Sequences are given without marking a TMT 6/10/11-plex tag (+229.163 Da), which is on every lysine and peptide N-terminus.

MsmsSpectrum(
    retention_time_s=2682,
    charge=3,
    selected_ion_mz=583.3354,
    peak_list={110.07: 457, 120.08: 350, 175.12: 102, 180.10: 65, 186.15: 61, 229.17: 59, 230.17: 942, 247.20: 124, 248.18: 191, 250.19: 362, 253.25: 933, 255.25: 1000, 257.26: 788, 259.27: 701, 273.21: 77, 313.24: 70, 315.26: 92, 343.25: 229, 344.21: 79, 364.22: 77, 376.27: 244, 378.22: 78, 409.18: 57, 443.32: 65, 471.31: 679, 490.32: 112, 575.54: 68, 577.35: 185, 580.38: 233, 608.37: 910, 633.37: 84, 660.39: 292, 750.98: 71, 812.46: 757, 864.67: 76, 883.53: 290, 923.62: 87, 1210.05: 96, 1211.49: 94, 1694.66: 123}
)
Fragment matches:
y1	376.27
y2	490.32
y3	577.35
b1	343.25
b2	471.31
b3	608.37
b4(2+)	378.22
b5	812.46
a1	315.26
a2	443.32
a3	580.38
imm(H)	110.07
imm(F)	120.08
whole tag	230.17
Best candidate: LQHFGVIM[Oxidation]SNK
Confidence: near certain, 99%
Precursor error: -0.7 ppm
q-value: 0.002
Source protein: Protein-L-isoaspartate O-methyltransferase (KIW84_053486, A0A9D4WQK1)
Measured neutral mass: 1746.984 Da
Residues whose order the peaks leave open: V6-M8

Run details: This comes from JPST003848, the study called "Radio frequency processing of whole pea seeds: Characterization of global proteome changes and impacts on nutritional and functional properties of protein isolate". Taxon: Lathyrus oleraceus subsp. oleraceus. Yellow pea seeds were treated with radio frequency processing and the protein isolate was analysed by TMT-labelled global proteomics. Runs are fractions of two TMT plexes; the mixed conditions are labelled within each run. The sample: material: seed protein isolate. The proteins had been digested by trypsin. The experiment used Q Exactive as its mass spectrometer.